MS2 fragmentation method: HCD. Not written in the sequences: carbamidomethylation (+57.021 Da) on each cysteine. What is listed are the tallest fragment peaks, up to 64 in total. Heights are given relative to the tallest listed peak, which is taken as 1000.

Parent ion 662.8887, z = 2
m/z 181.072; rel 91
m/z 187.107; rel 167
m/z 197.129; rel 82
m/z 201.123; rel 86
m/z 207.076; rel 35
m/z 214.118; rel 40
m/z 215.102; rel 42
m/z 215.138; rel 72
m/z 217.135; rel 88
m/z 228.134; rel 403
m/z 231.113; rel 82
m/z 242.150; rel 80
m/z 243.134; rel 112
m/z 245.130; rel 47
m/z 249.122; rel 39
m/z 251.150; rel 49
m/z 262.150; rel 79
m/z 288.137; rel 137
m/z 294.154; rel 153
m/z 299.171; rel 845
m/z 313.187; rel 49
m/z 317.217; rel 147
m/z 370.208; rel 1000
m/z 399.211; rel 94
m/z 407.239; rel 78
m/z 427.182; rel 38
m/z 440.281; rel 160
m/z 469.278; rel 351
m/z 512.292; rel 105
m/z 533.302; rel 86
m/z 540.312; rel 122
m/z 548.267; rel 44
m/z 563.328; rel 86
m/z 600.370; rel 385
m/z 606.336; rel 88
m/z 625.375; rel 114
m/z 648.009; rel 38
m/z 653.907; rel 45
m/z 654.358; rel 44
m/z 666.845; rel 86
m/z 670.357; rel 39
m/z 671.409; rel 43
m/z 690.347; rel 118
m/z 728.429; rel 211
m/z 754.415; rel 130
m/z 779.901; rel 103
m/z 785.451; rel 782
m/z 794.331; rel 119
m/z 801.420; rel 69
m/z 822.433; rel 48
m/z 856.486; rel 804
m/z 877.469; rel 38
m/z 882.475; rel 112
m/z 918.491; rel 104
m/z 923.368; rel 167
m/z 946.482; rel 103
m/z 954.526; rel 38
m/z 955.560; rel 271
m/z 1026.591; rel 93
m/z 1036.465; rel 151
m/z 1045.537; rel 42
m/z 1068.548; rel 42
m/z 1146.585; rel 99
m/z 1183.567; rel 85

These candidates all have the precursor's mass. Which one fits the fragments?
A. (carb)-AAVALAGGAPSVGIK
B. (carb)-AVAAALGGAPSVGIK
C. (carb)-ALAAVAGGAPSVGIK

Candidate C. The b and y ion matches total 10 for A, 9 for B and 14 for C.

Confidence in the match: very strong
Assignments: 370.21 b4; 299.17 b3; 856.49 y10; 785.45 y9; 228.13 b2; 600.37 y6; 469.28 b5; 955.56 y11; 728.43 y8; 187.11 internal SV; 317.22 y3; 540.31 b6; 1026.59 y12; 242.15 internal AAV; 313.19 internal AAVA; 654.36 b8; 671.41 y7